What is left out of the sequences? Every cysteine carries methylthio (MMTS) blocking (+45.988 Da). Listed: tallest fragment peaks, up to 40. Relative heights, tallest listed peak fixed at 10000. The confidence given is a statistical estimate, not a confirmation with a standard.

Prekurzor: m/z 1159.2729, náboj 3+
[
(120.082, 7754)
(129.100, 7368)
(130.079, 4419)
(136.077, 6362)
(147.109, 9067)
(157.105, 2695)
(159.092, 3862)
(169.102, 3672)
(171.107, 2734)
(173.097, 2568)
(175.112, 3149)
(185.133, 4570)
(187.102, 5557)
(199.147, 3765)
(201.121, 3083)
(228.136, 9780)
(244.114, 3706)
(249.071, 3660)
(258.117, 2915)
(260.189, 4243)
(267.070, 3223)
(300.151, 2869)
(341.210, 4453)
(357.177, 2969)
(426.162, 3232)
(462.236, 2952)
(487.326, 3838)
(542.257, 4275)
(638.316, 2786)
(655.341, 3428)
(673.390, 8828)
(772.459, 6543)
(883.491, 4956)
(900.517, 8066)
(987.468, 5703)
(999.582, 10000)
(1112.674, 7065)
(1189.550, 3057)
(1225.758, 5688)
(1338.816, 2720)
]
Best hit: VQENALTGTATTFDDASVANMILLVQVGENLLK
Match confidence: fairly confident, 90%
Monoisotopic mass: 3474.7916 Da | Error: +1.5 ppm | Share of listed intensity explained: 46% | Backbone bonds with an ion: 12 of 32 | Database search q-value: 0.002 | Order not shown by the fragments: V1-Q2, N4-A5, T7-M21, G28-E29, N30-K33
Fragment annotation: 120.082 -> immonium F; 228.136 -> b2; 357.177 -> b3; 487.326 -> y4; 542.257 -> b5; 638.316 -> b6-NH3; 655.341 -> b6; 673.390 -> y6; 772.459 -> y7; 883.491 -> y8-NH3; 900.517 -> y8; 999.582 -> y9; 1112.674 -> y10; 1225.758 -> y11; 1338.816 -> y12

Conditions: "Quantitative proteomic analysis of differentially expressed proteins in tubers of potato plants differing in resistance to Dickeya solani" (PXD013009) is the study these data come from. The sample material stems from Solanum tuberosum. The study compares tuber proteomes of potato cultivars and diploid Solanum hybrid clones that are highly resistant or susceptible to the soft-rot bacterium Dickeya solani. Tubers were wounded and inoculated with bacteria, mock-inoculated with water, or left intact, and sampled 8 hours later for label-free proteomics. Experimental condition: material: tuber tissue. The proteins had been digested by trypsin. Which instrument? Q Exactive.